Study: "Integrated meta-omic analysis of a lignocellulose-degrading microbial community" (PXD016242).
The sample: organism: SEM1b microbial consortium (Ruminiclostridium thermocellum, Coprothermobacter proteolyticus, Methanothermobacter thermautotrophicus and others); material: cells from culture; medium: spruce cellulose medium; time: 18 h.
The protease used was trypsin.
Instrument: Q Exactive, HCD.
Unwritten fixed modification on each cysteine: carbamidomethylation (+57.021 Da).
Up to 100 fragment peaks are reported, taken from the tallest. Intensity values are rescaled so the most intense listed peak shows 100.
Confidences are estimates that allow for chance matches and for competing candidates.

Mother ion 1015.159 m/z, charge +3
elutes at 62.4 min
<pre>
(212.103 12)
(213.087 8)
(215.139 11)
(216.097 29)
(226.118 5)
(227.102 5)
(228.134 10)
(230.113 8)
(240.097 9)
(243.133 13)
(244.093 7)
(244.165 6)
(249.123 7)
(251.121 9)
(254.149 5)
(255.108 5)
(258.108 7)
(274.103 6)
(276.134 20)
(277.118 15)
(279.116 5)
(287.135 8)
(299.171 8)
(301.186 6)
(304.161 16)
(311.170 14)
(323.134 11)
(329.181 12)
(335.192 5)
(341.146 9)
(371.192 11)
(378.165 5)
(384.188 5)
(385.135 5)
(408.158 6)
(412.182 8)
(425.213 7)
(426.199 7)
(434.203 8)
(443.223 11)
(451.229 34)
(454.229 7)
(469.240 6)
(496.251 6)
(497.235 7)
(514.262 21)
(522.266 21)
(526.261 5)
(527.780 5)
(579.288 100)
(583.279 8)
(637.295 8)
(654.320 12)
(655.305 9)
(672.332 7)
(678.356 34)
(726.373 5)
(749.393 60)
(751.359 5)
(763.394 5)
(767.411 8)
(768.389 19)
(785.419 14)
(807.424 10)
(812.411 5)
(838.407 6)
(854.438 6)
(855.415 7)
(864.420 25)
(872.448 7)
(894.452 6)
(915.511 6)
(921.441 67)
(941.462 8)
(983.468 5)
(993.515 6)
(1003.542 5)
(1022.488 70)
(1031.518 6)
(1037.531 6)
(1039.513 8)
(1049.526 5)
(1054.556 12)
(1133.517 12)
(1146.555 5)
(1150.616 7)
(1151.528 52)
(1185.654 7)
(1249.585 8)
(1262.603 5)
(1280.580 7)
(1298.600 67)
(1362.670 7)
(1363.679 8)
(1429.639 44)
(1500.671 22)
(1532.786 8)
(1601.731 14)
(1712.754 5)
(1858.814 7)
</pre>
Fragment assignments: int. QT-18 212.103; int. TL 215.139; b2 216.097; y3^2+ 226.118; int. LN 228.134; int. QT 230.113; int. EQ-18 240.097; int. LE 243.133; int. GDA 244.093; int. FE-28 249.123; int. MF-28 251.121; int. EQ 258.108; int. TGD 274.103; int. GAF 276.134; int. FE 277.118; int. MF 279.116; y2-17 287.135; int. LNA 299.171; a3 301.186; y2 304.161; b3-18 311.170; b3 329.181; int. LEQ 371.192; int. FET 378.165; int. MFE 408.158; b4-18 425.213; b4-17 426.199; y3-17 434.203; b4 443.223; y3 451.229; b5-18 496.251; b5-17 497.235; b5 514.262; y4 522.266; y5 579.288; b6-18 583.279; b7-18 654.320; b7-17 655.305; b7 672.332; y6 678.356; y7 749.393; b8-17 768.389; b8 785.419; b9-18 854.438; b9-17 855.415; y8 864.420; b9 872.448; y9 921.441; b10-18 941.462; y10 1022.488; b11-18 1054.556; y11-18 1133.517; y11 1151.528; b12 1185.654; y12-18 1280.580; y12 1298.600; y13 1429.639; y14 1500.671; y15 1601.731; y16-17 1712.754; y17 1858.814
What it could be:
- NTLNASALSSILEQTAMFETGDAVGAFER 99%
Modified residues: none; Backbone bonds with an ion: 22 of 28; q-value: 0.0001; Source protein: Methyl-coenzyme M reductase II subunit beta (mrtB, P21111); Position in protein: 207-235; Protein's organism: Methanothermobacter thermautotrophicus; Measured neutral mass: 3042.455 Da